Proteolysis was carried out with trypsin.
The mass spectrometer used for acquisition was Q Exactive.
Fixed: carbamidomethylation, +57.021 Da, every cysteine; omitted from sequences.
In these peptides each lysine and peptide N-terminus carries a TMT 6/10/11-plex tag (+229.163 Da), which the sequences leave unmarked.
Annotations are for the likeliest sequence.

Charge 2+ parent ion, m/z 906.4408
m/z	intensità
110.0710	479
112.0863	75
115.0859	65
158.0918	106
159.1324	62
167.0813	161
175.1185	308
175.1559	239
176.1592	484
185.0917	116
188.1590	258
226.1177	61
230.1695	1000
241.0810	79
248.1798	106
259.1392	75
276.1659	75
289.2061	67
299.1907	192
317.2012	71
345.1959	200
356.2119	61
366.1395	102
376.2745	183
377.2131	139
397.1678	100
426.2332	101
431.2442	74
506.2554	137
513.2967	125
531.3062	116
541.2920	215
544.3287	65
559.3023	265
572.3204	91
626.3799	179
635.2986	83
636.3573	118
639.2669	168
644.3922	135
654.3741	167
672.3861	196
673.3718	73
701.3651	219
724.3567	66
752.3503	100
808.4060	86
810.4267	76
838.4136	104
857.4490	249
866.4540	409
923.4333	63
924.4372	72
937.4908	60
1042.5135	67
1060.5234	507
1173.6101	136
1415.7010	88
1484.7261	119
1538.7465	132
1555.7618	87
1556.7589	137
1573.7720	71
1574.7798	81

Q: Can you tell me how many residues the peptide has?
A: 14 residues in total.

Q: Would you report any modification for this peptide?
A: Yes, list phosphorylation on S1.

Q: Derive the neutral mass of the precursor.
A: 1810.867 Da = 2 × (m/z − 1.00728).

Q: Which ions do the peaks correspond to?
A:
ion	m/z
y1	175.1185
y2	276.1659
y3	377.2131
y4	506.2554
y5	635.2986
y9	1060.5234
y10	1173.6101
y13	1415.7010
b1	397.1678
b4	639.2669
b5	752.3503
y1-NH3	158.0918
y2-NH3	259.1392
y9-H2O	1042.5135
b2-H3PO4	356.2119
b4-H3PO4	541.2920
b5-H3PO4	654.3741
a5	724.3567
precursor-H3PO4++	857.4490
internal QLPS	426.2332
R-NH3 immonium	112.0863
tag ion	230.1695

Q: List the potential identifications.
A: S(ph)GGQLPSLQEETTR
Posterior probability: 99%
Other contenders: -

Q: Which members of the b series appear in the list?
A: b1, b4 and b5.